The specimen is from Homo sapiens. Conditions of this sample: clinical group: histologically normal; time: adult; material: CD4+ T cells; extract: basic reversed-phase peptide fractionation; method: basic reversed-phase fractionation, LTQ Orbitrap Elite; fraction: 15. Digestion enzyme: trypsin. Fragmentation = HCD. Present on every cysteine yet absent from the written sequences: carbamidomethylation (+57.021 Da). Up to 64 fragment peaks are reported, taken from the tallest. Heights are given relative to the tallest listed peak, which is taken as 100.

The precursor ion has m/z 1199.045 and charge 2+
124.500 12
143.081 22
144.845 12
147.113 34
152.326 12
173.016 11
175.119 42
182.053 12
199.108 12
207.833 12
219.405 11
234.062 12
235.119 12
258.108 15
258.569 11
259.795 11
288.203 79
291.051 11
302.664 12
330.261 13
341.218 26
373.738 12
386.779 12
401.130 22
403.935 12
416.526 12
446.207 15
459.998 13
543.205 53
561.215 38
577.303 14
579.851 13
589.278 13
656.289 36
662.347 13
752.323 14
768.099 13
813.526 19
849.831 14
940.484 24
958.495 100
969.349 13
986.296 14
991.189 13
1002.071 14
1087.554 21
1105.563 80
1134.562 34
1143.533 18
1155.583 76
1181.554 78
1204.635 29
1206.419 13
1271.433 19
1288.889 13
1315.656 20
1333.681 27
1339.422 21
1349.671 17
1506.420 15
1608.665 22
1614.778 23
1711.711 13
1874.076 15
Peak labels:
175.119: y1+
288.203: y2+
958.495: y10+
1105.563: y11+
1204.635: y12+
1333.681: y13+
143.081: b1+
258.108: b2+
561.215: b5+
940.484: y10-H2O+
1087.554: y11-H2O+
1315.656: y13-H2O+
543.205: b5-H2O+
656.289: b6-H2O+
199.108: int(PT)
Candidate sequences:
#1 [Carbamyl]-VDSDTLCTEEVFPTAGAGTDLR, strong, 90%
Theoretical neutral mass: 2396.0802 Da | Matched intensity: 41% | Cleavages seen: 9 of 21 | From protein: NADH-ubiquinone oxidoreductase 75 kDa subunit, mitochondrial (NDUFS1, P28331) | Residues: 361-382 | Precursor neutral mass: 2396.075 Da | Residues whose order the peaks leave open: S3-T5, L6-E9, P13-D20